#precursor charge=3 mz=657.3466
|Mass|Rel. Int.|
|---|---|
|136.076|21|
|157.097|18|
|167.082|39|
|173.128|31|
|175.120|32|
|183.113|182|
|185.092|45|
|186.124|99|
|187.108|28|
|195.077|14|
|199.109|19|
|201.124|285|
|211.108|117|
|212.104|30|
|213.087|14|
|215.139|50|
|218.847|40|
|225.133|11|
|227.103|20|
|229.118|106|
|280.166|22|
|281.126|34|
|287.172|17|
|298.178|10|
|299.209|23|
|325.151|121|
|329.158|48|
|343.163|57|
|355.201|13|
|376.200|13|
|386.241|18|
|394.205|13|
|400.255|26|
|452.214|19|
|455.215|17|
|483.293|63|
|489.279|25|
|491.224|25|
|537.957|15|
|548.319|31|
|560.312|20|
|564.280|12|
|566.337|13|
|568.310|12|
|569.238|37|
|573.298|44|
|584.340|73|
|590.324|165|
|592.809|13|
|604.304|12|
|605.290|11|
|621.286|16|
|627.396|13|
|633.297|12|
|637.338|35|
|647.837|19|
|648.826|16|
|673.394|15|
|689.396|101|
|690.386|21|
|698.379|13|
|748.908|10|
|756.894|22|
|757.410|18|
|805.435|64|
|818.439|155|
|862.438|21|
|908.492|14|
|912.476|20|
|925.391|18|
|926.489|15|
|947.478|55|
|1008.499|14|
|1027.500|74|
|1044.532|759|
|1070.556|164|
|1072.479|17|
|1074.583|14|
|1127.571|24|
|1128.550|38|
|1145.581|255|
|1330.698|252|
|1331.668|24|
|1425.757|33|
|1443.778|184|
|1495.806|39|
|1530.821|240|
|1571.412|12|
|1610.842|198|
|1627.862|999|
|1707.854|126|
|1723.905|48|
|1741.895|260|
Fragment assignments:
mz,ion
157.097,internal-PS-CO
167.082,internal-PS-H2O
185.092,internal-PS
186.124,internal-GK
199.109,internal-TP
201.124,a2
211.108,b2-H2O
212.104,internal-NP
227.103,internal-PE
229.118,b2
280.166,internal-PSL-H2O
287.172,internal-GKT
298.178,internal-PSL
299.209,internal-LGK
325.151,b3-H2O
343.163,b3
386.241,internal-SLGK
400.255,internal-LGKT
455.215,internal-PEEV
483.293,internal-PSLGK
489.279,y4
573.298,y10²⁺
584.340,internal-PSLGKT
590.324,y5
637.338,y11²⁺
689.396,y6
805.435,y15-H2O²⁺
818.439,y7
908.492,b9-H2O
912.476,y17-NH3²⁺
926.489,b9
947.478,y8
1027.500,y9-NH3
1044.532,y9
1127.571,y10-H2O
1128.550,y10-NH3
1145.581,y10
1330.698,y12
1425.757,y13-H2O
1443.778,y13
1530.821,y14
1610.842,y15-NH3
1627.862,y15
1723.905,y16-H2O
1741.895,y16
ID: EVNPSLGKTPEEVTRTVN
Estimated confidence: 0.99
Not ruled out: -
Modifications: none | Molecular formula: C83H140N24O31 | Precursor error: +3.2 ppm | Bond coverage: 13 of 17 | Species: Homo sapiens | Measured neutral mass: 1969.018 Da | Order not fixed by the main ion series: E1-V2, R15-N18

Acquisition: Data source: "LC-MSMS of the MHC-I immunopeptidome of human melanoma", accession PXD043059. Species: Homo sapiens. The sample: extract: MHC class I immunoprecipitated peptides. No protease was added before measurement. Acquisition was done on orbitrap.